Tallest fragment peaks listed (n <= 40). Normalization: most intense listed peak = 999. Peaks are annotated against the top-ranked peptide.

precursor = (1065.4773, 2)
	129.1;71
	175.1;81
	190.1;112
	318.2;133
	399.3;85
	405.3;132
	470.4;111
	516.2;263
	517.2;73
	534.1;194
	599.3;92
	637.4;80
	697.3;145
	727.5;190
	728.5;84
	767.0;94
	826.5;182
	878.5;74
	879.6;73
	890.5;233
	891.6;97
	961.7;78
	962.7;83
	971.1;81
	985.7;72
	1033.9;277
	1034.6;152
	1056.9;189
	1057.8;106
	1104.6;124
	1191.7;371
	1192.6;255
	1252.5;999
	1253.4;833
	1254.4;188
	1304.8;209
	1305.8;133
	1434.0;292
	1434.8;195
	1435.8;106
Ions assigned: 175.1: y1+, 399.3: y3+, 470.4: y4+, 599.3: y5+, 727.5: y6+, 890.5: y7+, 1104.6: y9+, 1191.7: y10+, 1304.8: y11+, 1434.0: y12+, 971.1: y16++, 190.1: b1+, 318.2: b2+, 405.3: b3+, 534.1: b4+, 697.3: b5+, 826.5: b6+, 985.7: y8-H2O+, 516.2: b4-H2O+, 728.5: y6+ iso1, 891.6: y7+ iso1, 1192.6: y10+ iso1, 1305.8: y11+ iso1, 1434.8: y12+ iso1
Proposed sequence: [+42.0106]-M[+15.9949]QSEYEISTLYQEAHSR, 99%
Modifications: acetylation on the N-terminus and oxidation on M1 | Formula: C90H136N24O34S | Precursor mass error: +1.4 ppm | Bonds covered: 14 of 16 | Observed mass: 2128.940 Da

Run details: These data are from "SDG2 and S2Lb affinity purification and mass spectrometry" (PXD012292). Taxon: Arabidopsis thaliana. Recorded for this sample: material: seedlings; time: 10 days old. The enzyme used for digestion was trypsin. Source instrument: Orbitrap Fusion. Expect fragment mass errors of up to 0.5 m/z.